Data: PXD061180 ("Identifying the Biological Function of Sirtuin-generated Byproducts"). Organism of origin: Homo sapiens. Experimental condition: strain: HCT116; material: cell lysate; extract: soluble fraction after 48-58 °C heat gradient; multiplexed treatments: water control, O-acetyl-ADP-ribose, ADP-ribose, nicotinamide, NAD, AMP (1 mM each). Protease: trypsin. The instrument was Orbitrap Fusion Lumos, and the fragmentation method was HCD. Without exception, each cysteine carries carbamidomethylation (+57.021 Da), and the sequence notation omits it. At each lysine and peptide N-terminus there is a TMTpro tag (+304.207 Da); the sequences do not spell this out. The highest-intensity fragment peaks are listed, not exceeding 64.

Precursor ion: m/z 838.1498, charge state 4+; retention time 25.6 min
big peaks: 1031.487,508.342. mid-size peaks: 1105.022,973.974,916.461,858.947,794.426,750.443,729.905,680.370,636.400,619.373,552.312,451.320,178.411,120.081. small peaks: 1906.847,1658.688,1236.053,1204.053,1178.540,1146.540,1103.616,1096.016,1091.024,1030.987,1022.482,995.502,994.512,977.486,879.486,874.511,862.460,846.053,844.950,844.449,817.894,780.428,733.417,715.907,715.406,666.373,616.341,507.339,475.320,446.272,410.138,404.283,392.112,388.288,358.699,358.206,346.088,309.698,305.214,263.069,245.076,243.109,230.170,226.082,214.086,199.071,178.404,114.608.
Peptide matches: {"VAPYRPDQQVEEDDDFM[+15.9949]DENQGK": 0.99}
Modified residues: oxidation on M17 | Elemental formula: C130[13C]14H219N33[15N]4O52S | Mass error: -0.0 ppm | Bonds covered: 19 of 22 | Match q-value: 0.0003 | Protein match: Transcription elongation factor SPT6 (SUPT6H, Q7KZ85) | Location: 755-777 | Species: Homo sapiens | Observed mass: 3348.570 Da | Residues whose order the peaks leave open: P3-R5, P6-D7
Explained peaks: 1031.487 [b15^2], 508.342 [y2], 729.905 [b10^2], 794.426 [b11^2], 1105.022 [b16^2], 973.974 [b14^2], 680.370 [b9^2], 120.081 [imm(F)], 451.320 [y1], 636.400 [y3], 858.947 [b12^2], 916.461 [b13^2], 750.443 [y4], 552.312 [b7^2], 619.373 [y3-NH3], 404.283 [b1], 1022.482 [b15-H2O^2], 263.069 [M[+15.9949]D internal], 475.320 [b2], 1103.616 [b7], 733.417 [y4-NH3], 994.512 [y6], 977.486 [y6-NH3], 446.272 [b5^2], 1178.540 [b17^2], 862.460 [y5-NH3], 1236.053 [b18^2], 245.076 [ED internal], 1096.016 [b16-H2O^2], 305.214 [intact tag], 616.341 [b8^2], 410.138 [DFM[+15.9949] internal], 392.112 [M[+15.9949]DE internal], 879.486 [y5], 243.109 [NQ internal], 346.088 [DDD internal], 874.511 [b5-NH3]